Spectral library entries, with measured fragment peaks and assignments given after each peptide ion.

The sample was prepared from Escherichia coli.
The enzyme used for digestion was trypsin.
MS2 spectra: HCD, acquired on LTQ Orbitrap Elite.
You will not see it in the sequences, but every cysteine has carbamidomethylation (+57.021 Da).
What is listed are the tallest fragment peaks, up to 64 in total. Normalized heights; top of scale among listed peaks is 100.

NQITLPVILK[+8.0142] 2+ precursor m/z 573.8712
100.328|4; 100.560|4; 110.071|5; 110.204|4; 115.215|4; 120.081|5; 121.364|4; 123.973|5; 132.077|52; 137.104|8;
137.117|16 y1-H2O; 155.127|18 y1; 176.897|5; 185.493|5; 197.129|14 int(PV); 199.181|6; 209.056|17; 211.145|5 int(LP); 226.083|34 b2-NH3; 243.109|88 b2;
243.948|5; 268.212|16 y2; 289.212|6 y5++; 293.161|5; 294.145|6; 310.213|26 int(LPV); 356.193|16 b3; 381.296|16 y3; 382.222|5; 394.030|5;
411.263|11 int(TLPV); 412.857|6; 423.297|13 int(LPVI); 429.090|6; 445.120|100; 445.462|8; 457.256|5; 524.348|13; 556.357|10; 577.416|65 y5;
582.936|6; 585.261|5; 637.439|9; 642.373|8; 649.608|5; 690.498|23 y6; 740.153|5; 791.424|8; 791.547|74 y7; 792.568|17;
904.635|57 y8; 905.654|16; 911.004|6; 1042.679|6
Probability: 0.99